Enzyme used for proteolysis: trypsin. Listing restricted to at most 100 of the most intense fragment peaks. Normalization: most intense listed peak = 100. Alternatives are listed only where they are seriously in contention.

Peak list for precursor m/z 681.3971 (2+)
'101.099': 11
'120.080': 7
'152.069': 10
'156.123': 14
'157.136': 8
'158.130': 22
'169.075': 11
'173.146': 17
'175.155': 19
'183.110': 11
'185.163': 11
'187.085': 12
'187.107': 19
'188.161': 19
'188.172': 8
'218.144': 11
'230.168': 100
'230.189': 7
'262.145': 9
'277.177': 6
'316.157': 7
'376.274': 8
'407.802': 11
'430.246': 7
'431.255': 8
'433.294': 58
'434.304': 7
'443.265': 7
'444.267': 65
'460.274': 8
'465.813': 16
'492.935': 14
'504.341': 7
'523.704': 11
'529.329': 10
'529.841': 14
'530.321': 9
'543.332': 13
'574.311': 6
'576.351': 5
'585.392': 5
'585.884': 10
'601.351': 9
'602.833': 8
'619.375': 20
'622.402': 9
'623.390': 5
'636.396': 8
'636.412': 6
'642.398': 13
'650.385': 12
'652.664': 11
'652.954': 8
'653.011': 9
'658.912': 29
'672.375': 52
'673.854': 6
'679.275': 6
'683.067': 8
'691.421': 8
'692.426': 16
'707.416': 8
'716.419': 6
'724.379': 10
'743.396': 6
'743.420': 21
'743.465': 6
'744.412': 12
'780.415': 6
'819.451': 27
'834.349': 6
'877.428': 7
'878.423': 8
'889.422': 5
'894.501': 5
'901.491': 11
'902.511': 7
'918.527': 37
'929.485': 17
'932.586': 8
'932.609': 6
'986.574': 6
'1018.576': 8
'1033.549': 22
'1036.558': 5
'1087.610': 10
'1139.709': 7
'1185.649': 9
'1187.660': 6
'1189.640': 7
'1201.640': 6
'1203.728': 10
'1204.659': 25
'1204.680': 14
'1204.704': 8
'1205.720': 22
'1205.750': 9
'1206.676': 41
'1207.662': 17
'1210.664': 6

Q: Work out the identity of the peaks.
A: 376.274 is y1 | 433.294 is y2 | 619.375 is y3 | 819.451 is y5 | 918.527 is y6 | 1033.549 is y7 | 444.267 is b2 | 543.332 is b3 | 672.375 is b4 | 743.420 is b5 | 929.485 is b6 | 901.491 is y6-NH3 | 230.168 is whole tag

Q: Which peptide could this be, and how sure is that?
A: [+229.1629]-VDVEAWGK[+229.1629] (0.99)

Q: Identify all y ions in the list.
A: y1, y2, y3, y5, y6 and y7.

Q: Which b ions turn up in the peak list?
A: b2, b3, b4, b5 and b6.

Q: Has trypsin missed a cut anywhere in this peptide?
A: Zero.